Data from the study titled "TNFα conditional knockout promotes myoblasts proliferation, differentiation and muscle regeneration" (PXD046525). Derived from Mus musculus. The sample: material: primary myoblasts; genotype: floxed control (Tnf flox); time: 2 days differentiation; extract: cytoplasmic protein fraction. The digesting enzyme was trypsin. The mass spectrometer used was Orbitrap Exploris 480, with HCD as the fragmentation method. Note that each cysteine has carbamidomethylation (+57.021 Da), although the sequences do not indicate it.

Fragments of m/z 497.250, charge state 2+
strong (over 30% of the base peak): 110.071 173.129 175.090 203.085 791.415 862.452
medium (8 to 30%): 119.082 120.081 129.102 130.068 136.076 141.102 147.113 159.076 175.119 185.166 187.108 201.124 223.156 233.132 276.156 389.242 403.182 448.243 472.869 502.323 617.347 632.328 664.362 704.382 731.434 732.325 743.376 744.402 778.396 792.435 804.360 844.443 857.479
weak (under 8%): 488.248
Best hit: MASSDLLEK
Confidence: 0.99
Mods: none
Formula: C41H72N10O16S
Backbone bonds with an ion: 8 of 8
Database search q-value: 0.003
Organism: Mus musculus
Neutral mass: 992.485 Da
Order not fixed by the main ion series: none
Fragment ions:
791.415 y7
862.452 y8
175.090 a2
203.085 b2
147.113 y1
129.102 y1-H2O
704.382 y6
276.156 y2
844.443 y8-H2O
502.323 y4
389.242 y3
403.182 int SSDL
159.076 int AS
617.347 y5
488.248 precursor-H2O++